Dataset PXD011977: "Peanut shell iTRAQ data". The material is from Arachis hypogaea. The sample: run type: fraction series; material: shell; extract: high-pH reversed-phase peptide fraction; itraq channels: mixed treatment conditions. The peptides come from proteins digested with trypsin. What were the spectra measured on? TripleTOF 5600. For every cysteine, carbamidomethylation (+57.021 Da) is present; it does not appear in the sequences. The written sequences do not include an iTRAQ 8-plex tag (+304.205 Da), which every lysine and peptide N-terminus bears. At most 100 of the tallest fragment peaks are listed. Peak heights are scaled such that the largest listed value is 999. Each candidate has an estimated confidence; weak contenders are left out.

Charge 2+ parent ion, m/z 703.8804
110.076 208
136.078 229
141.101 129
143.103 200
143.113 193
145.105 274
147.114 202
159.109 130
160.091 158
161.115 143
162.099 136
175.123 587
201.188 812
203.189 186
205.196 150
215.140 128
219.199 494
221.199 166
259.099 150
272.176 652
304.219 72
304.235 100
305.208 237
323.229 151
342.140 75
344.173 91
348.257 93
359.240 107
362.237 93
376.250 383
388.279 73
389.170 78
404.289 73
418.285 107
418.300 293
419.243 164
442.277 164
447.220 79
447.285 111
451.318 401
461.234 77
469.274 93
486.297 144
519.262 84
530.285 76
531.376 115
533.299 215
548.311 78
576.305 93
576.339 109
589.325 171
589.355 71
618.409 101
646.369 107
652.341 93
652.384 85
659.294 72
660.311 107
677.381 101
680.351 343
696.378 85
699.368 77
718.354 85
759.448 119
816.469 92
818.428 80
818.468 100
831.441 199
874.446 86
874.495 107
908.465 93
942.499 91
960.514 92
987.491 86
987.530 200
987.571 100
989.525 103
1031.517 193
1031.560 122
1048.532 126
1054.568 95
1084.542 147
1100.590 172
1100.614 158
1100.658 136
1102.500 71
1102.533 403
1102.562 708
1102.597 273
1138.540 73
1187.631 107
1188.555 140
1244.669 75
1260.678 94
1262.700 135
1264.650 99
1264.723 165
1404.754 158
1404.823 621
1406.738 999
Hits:
1. AAELETELAR, probability 90%
Chemical formula: C53[13C]7H103N16[15N]O21 | Monoisotopic mass: 1405.7720 Da | Bond coverage: 5 of 9 | Order not fixed by the main ion series: L4-E5, T6-E7, L8-R10
Interpreted peaks: 376.250 -> b1, 831.441 -> y7, 1031.517 -> y9, 589.325 -> y5, 1048.532 -> b7, 447.285 -> b2, 576.339 -> b3, 359.240 -> y3, 818.468 -> b5, 348.257 -> a1, 960.514 -> y8, 942.499 -> y8-H2O